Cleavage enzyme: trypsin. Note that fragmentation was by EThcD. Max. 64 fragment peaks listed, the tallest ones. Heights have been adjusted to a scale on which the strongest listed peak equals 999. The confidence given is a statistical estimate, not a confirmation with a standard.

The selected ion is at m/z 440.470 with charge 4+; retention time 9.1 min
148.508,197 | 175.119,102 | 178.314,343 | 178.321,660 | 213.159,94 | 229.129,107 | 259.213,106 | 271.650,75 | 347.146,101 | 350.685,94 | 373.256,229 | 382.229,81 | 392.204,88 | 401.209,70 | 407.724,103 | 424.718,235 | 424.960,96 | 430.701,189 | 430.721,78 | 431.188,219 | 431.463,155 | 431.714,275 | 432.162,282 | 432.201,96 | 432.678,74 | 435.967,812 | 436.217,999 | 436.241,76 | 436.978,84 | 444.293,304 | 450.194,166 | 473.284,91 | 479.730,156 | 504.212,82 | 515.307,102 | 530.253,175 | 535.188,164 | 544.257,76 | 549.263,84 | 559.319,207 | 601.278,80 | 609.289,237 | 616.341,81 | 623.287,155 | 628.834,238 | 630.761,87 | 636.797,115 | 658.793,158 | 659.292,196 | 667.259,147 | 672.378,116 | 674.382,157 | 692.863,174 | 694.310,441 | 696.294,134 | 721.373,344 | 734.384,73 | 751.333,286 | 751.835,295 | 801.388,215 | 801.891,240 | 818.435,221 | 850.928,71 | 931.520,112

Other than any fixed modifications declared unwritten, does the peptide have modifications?
Yes - carbamidomethylation on C15.

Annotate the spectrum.
* 175.12 = y1
* 259.21 = c2
* 271.65 = b5++
* 350.69 = b7++
* 373.26 = c3
* 392.20 = b8-H2O++
* 401.21 = b8++
* 435.97 = parent-H2O++++
* 436.22 = parent-H2O++++ M+1
* 444.29 = c4
* 479.73 = y8++
* 504.21 = z4
* 530.25 = y9++
* 549.26 = y15+++
* 559.32 = c5
* 601.28 = z11++
* 609.29 = y11++
* 616.34 = c6
* 628.83 = c12++
* 658.79 = z12++
* 659.29 = z12++ M+1
* 692.86 = c13++
* 694.31 = z13++
* 721.37 = c14++
* 751.33 = z14++
* 751.84 = z14++ M+1
* 801.39 = c15++
* 801.89 = c15++ M+1
* 818.44 = c8
* 931.52 = c9

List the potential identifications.
IKNADGTTLSTHQGC(cam)R, probability 99%

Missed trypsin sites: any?
1 left uncut: after K2.

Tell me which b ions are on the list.
b5, b7 and b8.